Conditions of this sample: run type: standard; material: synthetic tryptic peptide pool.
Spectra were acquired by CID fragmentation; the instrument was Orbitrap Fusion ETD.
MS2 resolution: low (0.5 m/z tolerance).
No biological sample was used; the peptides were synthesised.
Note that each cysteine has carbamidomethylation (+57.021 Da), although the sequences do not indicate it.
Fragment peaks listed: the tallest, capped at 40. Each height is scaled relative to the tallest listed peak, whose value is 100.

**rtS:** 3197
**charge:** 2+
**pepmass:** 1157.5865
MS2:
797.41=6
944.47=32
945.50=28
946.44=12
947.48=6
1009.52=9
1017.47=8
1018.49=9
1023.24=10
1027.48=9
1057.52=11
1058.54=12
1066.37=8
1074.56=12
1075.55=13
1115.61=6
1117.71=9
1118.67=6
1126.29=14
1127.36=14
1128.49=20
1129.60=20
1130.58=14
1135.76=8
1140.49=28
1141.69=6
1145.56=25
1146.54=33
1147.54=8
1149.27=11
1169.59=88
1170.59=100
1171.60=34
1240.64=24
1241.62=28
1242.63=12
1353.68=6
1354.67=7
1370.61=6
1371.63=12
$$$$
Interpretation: QEIWQEFLAPGAPSAINLDSK
How sure: highly likely, 90%
Other candidates: -
Calculated mass: 2313.1641 Da; Precursor error: -2.4 ppm; Matched intensity: 31%; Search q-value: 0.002; Measured neutral mass: 2313.158 Da; Cleavage: one end was not made by the enzyme; Residues the ladder does not order: Q1-L8, P10-A12, P13-K21
Peaks accounted for:
* 1169.59 = y12
* 944.47 = y9
* 1145.56 = b9
* 1240.64 = y13
* 1128.49 = b9-NH3
* 1074.56 = b8
* 1057.52 = b8-NH3
* 1370.61 = b12
* 797.41 = b6-NH3